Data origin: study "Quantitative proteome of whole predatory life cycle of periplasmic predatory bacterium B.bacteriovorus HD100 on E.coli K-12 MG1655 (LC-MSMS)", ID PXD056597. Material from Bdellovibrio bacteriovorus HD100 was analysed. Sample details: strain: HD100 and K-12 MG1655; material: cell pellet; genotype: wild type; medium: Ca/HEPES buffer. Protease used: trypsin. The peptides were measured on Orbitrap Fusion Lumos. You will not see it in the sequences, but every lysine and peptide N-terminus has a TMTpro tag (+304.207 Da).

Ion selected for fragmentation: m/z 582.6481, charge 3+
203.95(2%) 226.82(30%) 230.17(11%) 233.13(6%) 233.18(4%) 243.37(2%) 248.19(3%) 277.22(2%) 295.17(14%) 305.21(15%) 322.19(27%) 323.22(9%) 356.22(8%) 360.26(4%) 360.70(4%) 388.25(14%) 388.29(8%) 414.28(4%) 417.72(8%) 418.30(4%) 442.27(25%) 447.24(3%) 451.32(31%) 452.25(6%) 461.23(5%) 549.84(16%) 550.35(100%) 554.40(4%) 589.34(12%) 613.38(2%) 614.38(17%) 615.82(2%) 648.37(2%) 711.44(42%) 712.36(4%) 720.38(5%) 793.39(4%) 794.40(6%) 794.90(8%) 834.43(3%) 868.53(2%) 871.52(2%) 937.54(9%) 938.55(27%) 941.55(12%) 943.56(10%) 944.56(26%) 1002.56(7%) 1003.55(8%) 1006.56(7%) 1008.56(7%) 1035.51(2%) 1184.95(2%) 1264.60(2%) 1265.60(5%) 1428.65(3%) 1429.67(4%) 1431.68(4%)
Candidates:
  HFMNSNPYK, probability 99%
Mods: only the fixed ones
Chemical formula: C67[13C]14H122N16[15N]4O20S
Precursor mass error: +0.5 ppm
Intensity explained: 31%
Observed mass: 1744.922 Da
Matched peaks:
203.95(2%)[unassigned] 226.82(30%)[unassigned] 230.17(11%)[unassigned] 233.13(6%)[unassigned] 233.18(4%)[unassigned] 243.37(2%)[unassigned] 248.19(3%)[unassigned] 277.22(2%)[unassigned] 295.17(14%)[b2++] 305.21(15%)[cleaved tag] 322.19(27%)[unassigned] 323.22(9%)[unassigned] 356.22(8%)[y3++] 360.26(4%)[unassigned] 360.70(4%)[b3++] 388.25(14%)[unassigned] 388.29(8%)[unassigned] 414.28(4%)[a1+] 417.72(8%)[b4++] 418.30(4%)[unassigned] 442.27(25%)[b1+] 447.24(3%)[unassigned] 451.32(31%)[y1+] 452.25(6%)[unassigned] 461.23(5%)[b5++] 549.84(16%)[unassigned] 550.35(100%)[unassigned] 554.40(4%)[unassigned] 589.34(12%)[b2+] 613.38(2%)[unassigned] 614.38(17%)[y2+] 615.82(2%)[unassigned] 648.37(2%)[unassigned] 711.44(42%)[y3+] 712.36(4%)[unassigned] 720.38(5%)[b3+] 793.39(4%)[unassigned] 794.40(6%)[unassigned] 794.90(8%)[unassigned] 834.43(3%)[b4+] 868.53(2%)[unassigned] 871.52(2%)[unassigned] 937.54(9%)[unassigned] 938.55(27%)[unassigned] 941.55(12%)[unassigned] 943.56(10%)[unassigned] 944.56(26%)[unassigned] 1002.56(7%)[unassigned] 1003.55(8%)[unassigned] 1006.56(7%)[unassigned] 1008.56(7%)[unassigned] 1035.51(2%)[unassigned] 1184.95(2%)[unassigned] 1264.60(2%)[unassigned] 1265.60(5%)[unassigned] 1428.65(3%)[unassigned] 1429.67(4%)[unassigned] 1431.68(4%)[unassigned]